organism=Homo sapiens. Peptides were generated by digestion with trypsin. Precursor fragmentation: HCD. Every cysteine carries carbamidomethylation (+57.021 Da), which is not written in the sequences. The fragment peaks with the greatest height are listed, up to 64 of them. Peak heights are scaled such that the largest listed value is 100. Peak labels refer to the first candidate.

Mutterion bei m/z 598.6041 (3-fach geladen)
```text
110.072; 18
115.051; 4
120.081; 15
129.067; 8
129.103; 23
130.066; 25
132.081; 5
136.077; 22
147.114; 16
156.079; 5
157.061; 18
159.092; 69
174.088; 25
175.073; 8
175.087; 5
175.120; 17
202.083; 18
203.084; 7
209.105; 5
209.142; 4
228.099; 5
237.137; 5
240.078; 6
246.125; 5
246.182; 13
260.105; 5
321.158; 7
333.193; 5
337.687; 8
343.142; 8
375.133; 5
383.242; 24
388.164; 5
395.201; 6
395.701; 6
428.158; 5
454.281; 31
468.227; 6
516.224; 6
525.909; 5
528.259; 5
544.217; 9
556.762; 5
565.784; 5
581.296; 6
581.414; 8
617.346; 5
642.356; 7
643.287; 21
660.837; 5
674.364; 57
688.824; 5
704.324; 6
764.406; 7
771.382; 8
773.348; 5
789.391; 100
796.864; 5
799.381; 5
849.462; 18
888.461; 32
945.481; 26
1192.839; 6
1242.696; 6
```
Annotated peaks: 110.072 immonium H, 129.103 y1-H2O, 136.077 immonium Y, 147.114 y1, 157.061 internal SS-H2O, 159.092 immonium W, 175.073 internal SS, 209.105 internal AH, 209.142 internal HV-CO, 237.137 internal HV, 246.182 y2, 337.687 y6++, 383.242 y3, 395.201 y7++, 454.281 y4, 617.346 y5, 674.364 y6, 771.382 y7-H2O, 789.391 y7, 888.461 y8, 945.481 y9
Likeliest peptide: (carb)-N(deam)SWGSSWGVDGYAHVK
Confidence: 98%
Chemical formula: C80H108N22O26; Calculated monoisotopic mass: 1792.7805 Da; Precursor error: +5.5 ppm; Bond coverage: 9 of 15; Protein's organism: Homo sapiens